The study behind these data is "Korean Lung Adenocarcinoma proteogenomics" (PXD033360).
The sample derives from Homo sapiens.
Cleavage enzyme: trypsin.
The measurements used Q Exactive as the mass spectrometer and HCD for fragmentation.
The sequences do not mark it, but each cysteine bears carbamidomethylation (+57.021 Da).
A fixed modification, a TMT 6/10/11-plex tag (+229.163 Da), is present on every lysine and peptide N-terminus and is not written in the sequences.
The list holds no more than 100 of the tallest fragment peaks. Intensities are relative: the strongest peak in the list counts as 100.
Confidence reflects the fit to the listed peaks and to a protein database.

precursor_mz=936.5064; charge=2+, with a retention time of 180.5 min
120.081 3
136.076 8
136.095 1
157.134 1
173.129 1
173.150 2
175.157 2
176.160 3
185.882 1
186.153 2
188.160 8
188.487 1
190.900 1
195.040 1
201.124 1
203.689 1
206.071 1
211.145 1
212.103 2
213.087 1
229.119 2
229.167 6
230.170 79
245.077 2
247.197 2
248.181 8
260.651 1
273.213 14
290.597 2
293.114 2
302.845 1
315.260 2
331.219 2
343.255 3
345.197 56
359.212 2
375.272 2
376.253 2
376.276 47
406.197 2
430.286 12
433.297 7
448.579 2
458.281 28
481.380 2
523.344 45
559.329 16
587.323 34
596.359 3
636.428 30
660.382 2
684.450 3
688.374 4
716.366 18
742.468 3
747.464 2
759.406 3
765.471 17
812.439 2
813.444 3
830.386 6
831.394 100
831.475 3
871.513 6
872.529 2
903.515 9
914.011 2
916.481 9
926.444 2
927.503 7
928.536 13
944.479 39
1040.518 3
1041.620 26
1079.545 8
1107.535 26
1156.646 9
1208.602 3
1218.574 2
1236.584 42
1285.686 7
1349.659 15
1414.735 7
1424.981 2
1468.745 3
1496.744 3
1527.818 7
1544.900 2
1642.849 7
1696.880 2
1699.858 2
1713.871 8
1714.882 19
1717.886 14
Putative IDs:
#1 DLEEDLYELFK | 99%
Elemental formula: C81[13C]8H136N14[15N]2O27
Precursor mass error: +0.7 ppm
Share of listed intensity explained: 79%
Protein match: Phosphatidylinositol 4-kinase type 2-alpha (PI4K2A, Q9BTU6)
Position in protein: 396-406
Observed mass: 1870.998 Da
What each peak is:
immonium F 120.081
immonium Y 136.076
internal DL-CO 201.124
internal DL 229.119
cleaved tag 230.170
internal ED 245.077
internal YE 293.114
b(1) 345.197
y(1) 376.276
internal LYE 406.197
a(2) 430.286
b(2) 458.281
y(2) 523.344
a(3) 559.329
b(3) 587.323
y(3) 636.428
a(4) 688.374
b(4) 716.366
y(4)-H2O 747.464
y(4) 765.471
b(5) 831.394
a(6) 916.481
parent-H2O^2 927.503
y(5) 928.536
b(6) 944.479
y(6) 1041.620
a(7) 1079.545
b(7) 1107.535
y(7) 1156.646
b(8)-H2O 1218.574
b(8) 1236.584
y(8) 1285.686
b(9) 1349.659
y(9) 1414.735
a(10) 1468.745
b(10) 1496.744
y(10) 1527.818